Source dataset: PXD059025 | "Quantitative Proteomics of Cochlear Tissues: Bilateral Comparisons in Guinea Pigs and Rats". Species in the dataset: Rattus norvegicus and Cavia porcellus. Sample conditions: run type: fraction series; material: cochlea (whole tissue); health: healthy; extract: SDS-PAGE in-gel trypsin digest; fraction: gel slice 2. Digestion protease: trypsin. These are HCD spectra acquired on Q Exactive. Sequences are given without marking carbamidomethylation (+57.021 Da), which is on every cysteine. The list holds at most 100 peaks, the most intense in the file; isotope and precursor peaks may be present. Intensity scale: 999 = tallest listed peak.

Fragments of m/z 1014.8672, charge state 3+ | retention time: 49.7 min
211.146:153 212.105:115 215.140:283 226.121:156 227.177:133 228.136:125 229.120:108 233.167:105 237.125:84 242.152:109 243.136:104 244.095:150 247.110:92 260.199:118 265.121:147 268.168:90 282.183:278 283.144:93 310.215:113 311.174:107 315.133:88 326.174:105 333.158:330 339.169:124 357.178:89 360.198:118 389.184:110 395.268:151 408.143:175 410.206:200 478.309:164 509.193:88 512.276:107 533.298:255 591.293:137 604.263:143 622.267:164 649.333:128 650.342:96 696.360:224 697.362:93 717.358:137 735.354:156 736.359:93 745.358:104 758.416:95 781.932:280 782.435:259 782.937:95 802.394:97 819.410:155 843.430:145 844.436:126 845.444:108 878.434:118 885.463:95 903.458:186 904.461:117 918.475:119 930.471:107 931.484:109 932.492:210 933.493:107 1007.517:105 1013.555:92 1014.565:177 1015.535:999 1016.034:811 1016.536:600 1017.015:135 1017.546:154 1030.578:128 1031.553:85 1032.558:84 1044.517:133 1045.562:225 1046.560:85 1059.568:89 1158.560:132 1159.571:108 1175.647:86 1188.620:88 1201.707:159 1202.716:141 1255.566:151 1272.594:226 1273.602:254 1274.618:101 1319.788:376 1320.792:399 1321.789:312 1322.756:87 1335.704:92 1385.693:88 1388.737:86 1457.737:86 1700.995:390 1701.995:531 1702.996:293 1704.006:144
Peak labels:
| m/z | ion |
|---|---|
| 260.199 | y2 +IK |
| 533.298 | y5 +GSE |
| 696.360 | y6 +Y |
| 843.430 | y7 +F |
| 930.471 | y8 +S |
| 1044.517 | y9 +N |
| 1158.560 | y10 +N |
| 1272.594 | y11 +N |
| 1385.693 | y12 +I |
| 215.140 | b2 +IT |
| 622.267 | b5 +YED |
| 735.354 | b6 +L |
| 903.458 | b8 +PA |
| 1255.566 | y11-NH3 |
| 360.198 | b3-H2O |
| 604.263 | b5-H2O |
| 717.358 | b6-H2O |
| 282.183 | internal-LPA |
| 315.133 | internal-QDA |
| 326.174 | internal-DLP |
| 357.178 | internal-IQD |
| 395.268 | internal-LPAI |
| 408.143 | internal-YED |
| 509.193 | internal-TYED |
| 697.362 | y6 iso1 |
| 736.359 | b6 iso1 |
| 844.436 | y7 iso1 |
| 845.444 | y7 iso2 |
| 904.461 | b8 iso1 |
| 1159.571 | y10 iso1 |
| 1273.602 | y11 iso1 |
Peptide candidates: {"ITYEDLPAIITIQDAINNNSFYGSEIK": "99%"}
Modifications: none | Chemical formula: C137H212N32O46 | Theoretical neutral mass: 3041.5233 Da | Mass error: +18.5 ppm